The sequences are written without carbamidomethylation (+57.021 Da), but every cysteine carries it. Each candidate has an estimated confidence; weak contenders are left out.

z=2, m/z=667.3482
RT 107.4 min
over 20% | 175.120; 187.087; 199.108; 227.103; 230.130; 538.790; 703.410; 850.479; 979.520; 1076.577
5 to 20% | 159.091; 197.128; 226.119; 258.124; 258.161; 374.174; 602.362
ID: AWPEFTSILNR - very strong, 99%
Elemental formula: C62H92N16O17 | Monoisotopic mass: 1332.6826 Da | Intensity explained: 85% | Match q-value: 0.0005 | From protein: AMP-dependent synthetase/ligase domain-containing protein (THAPSDRAFT_1880, B8BS70) | Observed mass: 1332.682 Da | Order not shown by the fragments: A1-W2, S7-N10
Peak annotations: 159.091 -> immonium W, 175.120 -> y1, 199.108 -> int(PE-CO), 227.103 -> int(PE), 230.130 -> a2, 258.124 -> b2, 374.174 -> int(PEF), 538.790 -> y9^2+, 602.362 -> y5, 703.410 -> y6, 850.479 -> y7, 979.520 -> y8, 1076.577 -> y9

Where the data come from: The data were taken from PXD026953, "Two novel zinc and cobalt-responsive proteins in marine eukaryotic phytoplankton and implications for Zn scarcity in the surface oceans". Sample conditions: organism: Thalassiosira pseudonana; strain: CCMP1335; material: whole cells; treatment: cobalt added (no zinc); time: log phase; medium: EDTA-buffered trace metal seawater medium. The protein sample was treated with trypsin for digestion. Measurements were performed with Q Exactive as the instrument.